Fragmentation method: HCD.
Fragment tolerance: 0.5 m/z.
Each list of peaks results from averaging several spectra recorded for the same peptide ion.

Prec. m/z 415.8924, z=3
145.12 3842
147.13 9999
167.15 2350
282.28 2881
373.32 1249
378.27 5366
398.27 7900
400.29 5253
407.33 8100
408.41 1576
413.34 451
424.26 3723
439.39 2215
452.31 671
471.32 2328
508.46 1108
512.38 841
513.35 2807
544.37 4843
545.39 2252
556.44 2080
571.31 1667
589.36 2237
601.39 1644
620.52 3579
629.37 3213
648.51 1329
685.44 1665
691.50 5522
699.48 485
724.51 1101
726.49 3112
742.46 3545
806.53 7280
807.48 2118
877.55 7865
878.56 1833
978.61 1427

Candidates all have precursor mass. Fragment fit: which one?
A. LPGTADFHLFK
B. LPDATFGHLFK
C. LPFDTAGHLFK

Option A. Matching the b and y ions to the spectrum gives 8 for A, 4 for B and 4 for C.

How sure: almost certain, 99%
Ions assigned:
147.13	y1
378.27	y10³⁺
407.33	y3
408.41	y3 iso1
439.39	y7²⁺
544.37	y4
545.39	y4 iso1
691.50	y5
806.53	y6
807.48	y6 iso1
877.55	y7
878.56	y7 iso1
978.61	y8